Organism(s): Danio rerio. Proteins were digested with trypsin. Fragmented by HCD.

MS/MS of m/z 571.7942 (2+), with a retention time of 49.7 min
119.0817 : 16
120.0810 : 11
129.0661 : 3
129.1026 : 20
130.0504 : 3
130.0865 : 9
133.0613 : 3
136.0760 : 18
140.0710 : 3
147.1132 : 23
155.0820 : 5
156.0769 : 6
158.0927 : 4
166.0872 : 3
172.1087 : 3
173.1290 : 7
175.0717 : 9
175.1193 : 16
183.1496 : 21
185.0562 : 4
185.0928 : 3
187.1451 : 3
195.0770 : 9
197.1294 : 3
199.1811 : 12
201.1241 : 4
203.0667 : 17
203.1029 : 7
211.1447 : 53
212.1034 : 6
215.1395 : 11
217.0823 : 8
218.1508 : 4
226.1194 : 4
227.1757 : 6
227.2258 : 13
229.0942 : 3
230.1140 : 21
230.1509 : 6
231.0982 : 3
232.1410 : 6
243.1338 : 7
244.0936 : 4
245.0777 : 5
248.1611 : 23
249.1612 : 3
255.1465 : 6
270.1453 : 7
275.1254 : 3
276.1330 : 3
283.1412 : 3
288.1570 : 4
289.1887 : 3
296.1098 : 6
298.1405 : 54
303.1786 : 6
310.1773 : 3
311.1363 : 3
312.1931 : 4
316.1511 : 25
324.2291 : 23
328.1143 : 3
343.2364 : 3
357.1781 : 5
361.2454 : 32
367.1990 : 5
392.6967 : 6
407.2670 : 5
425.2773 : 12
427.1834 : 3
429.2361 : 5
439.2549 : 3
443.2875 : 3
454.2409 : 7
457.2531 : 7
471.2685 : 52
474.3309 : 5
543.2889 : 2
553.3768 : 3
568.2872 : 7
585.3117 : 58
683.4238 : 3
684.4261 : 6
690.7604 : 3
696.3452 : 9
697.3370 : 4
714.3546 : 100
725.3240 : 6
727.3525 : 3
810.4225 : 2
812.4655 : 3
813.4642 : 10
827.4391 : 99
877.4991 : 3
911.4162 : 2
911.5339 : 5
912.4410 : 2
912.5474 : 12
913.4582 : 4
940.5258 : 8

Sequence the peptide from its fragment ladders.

At charge 2+, a precursor m/z of 571.7942 gives a neutral mass of 1141.574 Da.

y series, read from the C-terminus, starting from water plus a proton (19.018):
y1 175.1193: +156.1015 = R
y2 232.1410: +57.0217 = G
y3 303.1786: +71.0376 = A
y5 471.2685: +168.0899 = a gap that fits A + P (order open)
y6 585.3117: +114.0432 = N
y7 714.3546: +129.0429 = E
y8 827.4391: +113.0845 = L/I
y9 940.5258: +113.0867 = L/I
Delta mass, final y ion to intact peptide (MH+): 202.06 = a gap that fits D + S (order open)

Beginning at a proton (1.007), read the b ions from the N-terminus:
b2 203.0667: +202.0594 = a gap that fits A + M, or C + V, or D + S (order open)
b3 316.1511: +113.0844 = L/I
b4 429.2361: +113.0850 = L/I

From these steps alone: <gap 202.0594>LLEN<gap 168.0899>AGR. Read L as L or I.

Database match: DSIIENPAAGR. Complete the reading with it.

DS weighs 202.059, for the gap of 202.0594.
PA weighs 168.090, for the gap of 168.0899.
Total: 1141.573 Da calculated, 1141.574 Da from the precursor.

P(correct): 0.99
Assignments: 129.0661 int(AG) | 158.0927 y1-NH3 | 173.1290 int(SI-CO) | 175.0717 a2 | 175.1193 y1 | 185.0562 b2-H2O | 199.1811 int(II-CO) | 201.1241 int(SI) | 203.0667 b2 | 212.1034 int(NP) | 215.1395 int(IE-CO) | 227.1757 int(II) | 232.1410 y2 | 243.1338 int(IE) | 244.0936 int(EN) | 283.1412 int(NPA) | 288.1570 a3 | 298.1405 b3-H2O | 303.1786 y3 | 316.1511 b3 | 357.1781 int(IEN) | 429.2361 b4 | 454.2409 y5-NH3 | 471.2685 y5 | 568.2872 y6-NH3 | 585.3117 y6 | 696.3452 y7-H2O | 714.3546 y7 | 827.4391 y8 | 940.5258 y9